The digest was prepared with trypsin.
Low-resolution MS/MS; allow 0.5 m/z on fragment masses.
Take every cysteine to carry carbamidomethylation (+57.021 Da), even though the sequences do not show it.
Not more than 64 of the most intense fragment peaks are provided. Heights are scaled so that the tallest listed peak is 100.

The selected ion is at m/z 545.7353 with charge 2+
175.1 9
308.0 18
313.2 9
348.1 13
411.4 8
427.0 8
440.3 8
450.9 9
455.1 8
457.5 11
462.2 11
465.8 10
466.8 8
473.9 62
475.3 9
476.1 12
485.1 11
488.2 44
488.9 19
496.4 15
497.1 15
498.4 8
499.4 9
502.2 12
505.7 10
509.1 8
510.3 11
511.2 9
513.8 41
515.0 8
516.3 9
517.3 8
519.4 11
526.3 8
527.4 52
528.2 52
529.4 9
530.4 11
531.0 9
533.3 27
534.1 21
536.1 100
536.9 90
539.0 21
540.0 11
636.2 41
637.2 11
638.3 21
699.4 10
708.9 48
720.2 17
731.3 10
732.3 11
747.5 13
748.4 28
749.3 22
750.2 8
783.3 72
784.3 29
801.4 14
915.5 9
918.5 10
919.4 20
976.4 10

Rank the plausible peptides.
- SGYFCQGSGK, 0.99

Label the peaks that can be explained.
348.1 is y4, 476.1 is y5, 636.2 is y6, 783.3 is y7, 473.9 is y8++, 502.2 is y9++, 308.0 is b3, 455.1 is b4, 427.0 is a4, 637.2 is y6 M+1, 784.3 is y7 M+1